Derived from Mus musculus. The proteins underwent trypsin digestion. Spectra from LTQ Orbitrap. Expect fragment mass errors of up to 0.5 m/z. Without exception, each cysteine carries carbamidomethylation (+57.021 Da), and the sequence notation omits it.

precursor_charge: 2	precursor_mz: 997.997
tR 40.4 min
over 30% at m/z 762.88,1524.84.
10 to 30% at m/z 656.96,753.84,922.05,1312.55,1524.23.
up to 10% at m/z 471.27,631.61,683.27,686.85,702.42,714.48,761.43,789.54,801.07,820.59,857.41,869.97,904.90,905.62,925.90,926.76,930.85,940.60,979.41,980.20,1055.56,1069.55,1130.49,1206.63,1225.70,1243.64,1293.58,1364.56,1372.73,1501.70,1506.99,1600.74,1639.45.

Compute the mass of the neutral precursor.
Taking the proton mass 1.00728 off the m/z and then multiplying by 2 gives 1993.979 Da.

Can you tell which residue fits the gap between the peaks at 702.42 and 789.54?
The gap equals 87.12 and corresponds to serine (S), which has a residue mass of 87.03.

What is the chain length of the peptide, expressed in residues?
A total of 20 residues.

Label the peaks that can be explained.
631.61 [y(5)]; 702.42 [y(6)]; 789.54 [y(7)]; 1055.56 [y(9)]; 1225.70 [y(11)]; 1312.55 [y(12)]; 656.96 [y(12) 2+]; 714.48 [y(13) 2+]; 1524.84 [y(14)]; 762.88 [y(14) 2+]; 820.59 [y(15) 2+]; 869.97 [y(16) 2+]; 905.62 [y(17) 2+]; 471.27 [b(6)]; 683.27 [b(8)]; 940.60 [b(11)]; 1069.55 [b(12)]; 1206.63 [b(13)]; 1293.58 [b(14)]; 1364.56 [b(15)]; 1501.70 [b(16)]; 1600.74 [b(17)]; 857.41 [b(18) 2+]; 922.05 [b(19) 2+]; 753.84 [y(14)-H2O 2+]

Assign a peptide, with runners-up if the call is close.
{"GGAAVDPDSGLEHSAHVLEK[+6.0201]": "almost certain, 99%"}

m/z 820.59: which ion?
The signal at m/z 820.59 is annotated y(15) 2+: the last 15 residues (DPDSGLEHSAHVLEK), charge 2+.

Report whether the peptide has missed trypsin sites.
None.

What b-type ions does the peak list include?
b6, b8, b11, b12, b13, b14, b15, b16, b17, b18 and b19.